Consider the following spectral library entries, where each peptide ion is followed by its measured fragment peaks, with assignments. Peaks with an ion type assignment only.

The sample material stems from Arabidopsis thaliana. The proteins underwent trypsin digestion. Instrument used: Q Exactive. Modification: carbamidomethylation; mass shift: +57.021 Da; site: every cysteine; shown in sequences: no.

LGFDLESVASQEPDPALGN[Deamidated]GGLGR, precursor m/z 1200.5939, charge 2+
459.276	26	y(5)
574.302	11	y(6)
631.320	17	y(7)
675.337	6	b(6)
744.401	9	y(8)
815.436	4	y(9)
912.492	79	y(10)
1124.575	59	y(12)
1235.613	9	y(13)-H2O
1253.631	100	y(13)
1381.669	10	y(14)
1468.708	51	y(15)
1539.745	81	y(16)
1638.805	14	y(17)
1725.849	31	y(18)
How sure: 0.98